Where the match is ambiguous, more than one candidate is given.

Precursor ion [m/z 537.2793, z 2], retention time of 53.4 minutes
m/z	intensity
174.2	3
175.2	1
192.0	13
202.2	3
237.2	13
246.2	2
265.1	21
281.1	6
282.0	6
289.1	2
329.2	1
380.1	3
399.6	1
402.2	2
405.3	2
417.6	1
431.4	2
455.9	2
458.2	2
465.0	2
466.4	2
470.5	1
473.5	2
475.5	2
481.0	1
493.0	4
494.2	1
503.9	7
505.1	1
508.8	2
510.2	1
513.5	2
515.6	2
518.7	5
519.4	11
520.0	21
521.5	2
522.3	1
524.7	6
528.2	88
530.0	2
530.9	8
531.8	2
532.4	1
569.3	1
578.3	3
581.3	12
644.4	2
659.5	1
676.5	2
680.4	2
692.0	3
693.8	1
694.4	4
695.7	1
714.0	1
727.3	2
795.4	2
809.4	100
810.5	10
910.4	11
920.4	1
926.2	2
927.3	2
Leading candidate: YTDLSFTVK (99%)
Mods: none | Molecular formula: C50H76N10O16 | Theoretical neutral mass: 1072.5441 Da | Precursor error: -0.0 ppm | Neutral mass: 1072.544 Da | Order not shown by the fragments: S5-F6, T7-V8
Annotation: 237.2: a2, 265.1: b2, 380.1: b3, 528.2: precursor-H2O²⁺, 581.3: y5, 694.4: y6, 727.3: b6, 809.4: y7, 810.5: y7 13C, 910.4: y8, 927.3: b8

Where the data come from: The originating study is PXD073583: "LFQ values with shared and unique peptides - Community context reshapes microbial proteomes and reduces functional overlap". Synthetic consortia of gut-derived bacteria were grown as single cultures, pairwise cultures and four-member communities in YCFA medium with wheat straw fiber or fructose as the carbon source. Proteomes of cell pellets and supernatants were profiled to test how community partners, versus carbon source, shape each species' protein abundance and functional overlap. Cell pellets sonicated, proteins separated by SDS-PAGE with in-gel digestion, or S-Trap plus basic pH reversed-phase fractionation for pairwise pellets; supernatants enriched with StrataClean beads then gel. C18 nanoLC, CID data-dependent MS/MS on LTQ Orbitrap, Velos Pro or Elite. Sample details: medium: YCFA medium. Protease used: trypsin. Fragment ions were generated by CID. MS2 resolution: low (0.5 m/z tolerance).